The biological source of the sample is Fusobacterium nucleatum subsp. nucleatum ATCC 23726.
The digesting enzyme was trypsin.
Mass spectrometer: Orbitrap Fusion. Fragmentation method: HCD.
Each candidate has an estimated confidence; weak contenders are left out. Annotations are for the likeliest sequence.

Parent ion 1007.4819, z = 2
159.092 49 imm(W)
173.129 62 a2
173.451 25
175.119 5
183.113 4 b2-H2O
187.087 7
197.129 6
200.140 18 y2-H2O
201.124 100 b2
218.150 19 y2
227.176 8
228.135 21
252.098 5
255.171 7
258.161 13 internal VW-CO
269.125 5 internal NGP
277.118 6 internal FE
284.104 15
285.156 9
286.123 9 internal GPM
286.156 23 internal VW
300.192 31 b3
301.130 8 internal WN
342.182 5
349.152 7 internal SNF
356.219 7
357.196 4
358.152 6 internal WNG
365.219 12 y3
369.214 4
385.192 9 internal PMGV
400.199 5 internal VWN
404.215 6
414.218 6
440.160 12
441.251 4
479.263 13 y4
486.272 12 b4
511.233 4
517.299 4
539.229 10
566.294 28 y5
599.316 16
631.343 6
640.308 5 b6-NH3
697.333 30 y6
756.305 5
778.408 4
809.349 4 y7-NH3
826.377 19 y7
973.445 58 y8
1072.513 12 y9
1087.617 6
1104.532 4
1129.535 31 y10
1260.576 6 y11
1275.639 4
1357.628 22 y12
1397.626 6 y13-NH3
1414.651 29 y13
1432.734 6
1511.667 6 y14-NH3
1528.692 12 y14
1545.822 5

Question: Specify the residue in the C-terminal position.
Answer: Lysine [K].

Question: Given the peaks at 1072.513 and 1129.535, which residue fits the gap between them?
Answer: The spacing comes out at 57.022. That corresponds to glycine (G), residue mass 57.021.

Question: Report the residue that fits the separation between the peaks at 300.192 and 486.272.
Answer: Subtraction gives 186.080, which matches the residue mass of tryptophan (W) (186.079).

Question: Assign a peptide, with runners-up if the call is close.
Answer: TVVWNGPMGVFEMSNFAK, 99%

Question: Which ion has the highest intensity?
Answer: m/z 201.124 is assigned as b2, that is, the first 2 residues (TV), charge 1+.